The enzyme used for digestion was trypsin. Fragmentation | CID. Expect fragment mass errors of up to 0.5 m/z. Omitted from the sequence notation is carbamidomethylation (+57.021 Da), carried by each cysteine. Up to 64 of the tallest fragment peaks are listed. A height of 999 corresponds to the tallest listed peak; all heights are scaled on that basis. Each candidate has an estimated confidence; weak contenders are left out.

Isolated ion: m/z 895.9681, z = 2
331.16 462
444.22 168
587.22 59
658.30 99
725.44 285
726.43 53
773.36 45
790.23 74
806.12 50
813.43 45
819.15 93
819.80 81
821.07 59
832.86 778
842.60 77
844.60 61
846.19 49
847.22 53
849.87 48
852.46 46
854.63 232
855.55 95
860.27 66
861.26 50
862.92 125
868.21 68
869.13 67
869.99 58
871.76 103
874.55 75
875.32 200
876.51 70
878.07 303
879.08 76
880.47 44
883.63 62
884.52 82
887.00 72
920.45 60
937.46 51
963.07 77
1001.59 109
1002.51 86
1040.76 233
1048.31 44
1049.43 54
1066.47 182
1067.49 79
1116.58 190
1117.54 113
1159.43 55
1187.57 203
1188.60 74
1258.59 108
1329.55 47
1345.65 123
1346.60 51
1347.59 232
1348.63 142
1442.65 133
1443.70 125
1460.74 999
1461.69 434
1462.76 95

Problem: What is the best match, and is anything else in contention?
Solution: ANFLSAADFEPALIPSK (99%)

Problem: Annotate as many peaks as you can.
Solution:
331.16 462 y3
444.22 168 y4
587.22 59 b6-NH3
658.30 99 b7-NH3
725.44 285 y7
726.43 53 y7 13C
773.36 45 b8-NH3
790.23 74 b8
806.12 50 ?
813.43 45 ?
819.15 93 ?
819.80 81 ?
821.07 59 ?
832.86 778 ?
842.60 77 ?
844.60 61 ?
846.19 49 ?
847.22 53 ?
849.87 48 ?
852.46 46 ?
854.63 232 y8
855.55 95 y8 13C
860.27 66 ?
861.26 50 ?
862.92 125 ?
868.21 68 ?
869.13 67 ?
869.99 58 ?
871.76 103 ?
874.55 75 ?
875.32 200 ?
876.51 70 ?
878.07 303 ?
879.08 76 ?
880.47 44 ?
883.63 62 ?
884.52 82 ?
887.00 72 prec-H2O++
920.45 60 b9-NH3
937.46 51 b9
963.07 77 ?
1001.59 109 y9
1002.51 86 y9 13C
1040.76 233 ?
1048.31 44 ?
1049.43 54 b10-NH3
1066.47 182 b10
1067.49 79 b10 13C
1116.58 190 y10
1117.54 113 y10 13C
1159.43 55 ?
1187.57 203 y11
1188.60 74 y11 13C
1258.59 108 y12
1329.55 47 b13-H2O
1345.65 123 y13
1346.60 51 y13 13C
1347.59 232 b13
1348.63 142 b13 13C
1442.65 133 b14-H2O
1443.70 125 ?
1460.74 999 b14
1461.69 434 b14 13C
1462.76 95 ?

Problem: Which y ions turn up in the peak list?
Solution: y3, y4, y7, y8, y9, y10, y11, y12 and y13.

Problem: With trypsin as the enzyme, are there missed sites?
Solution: Zero missed sites.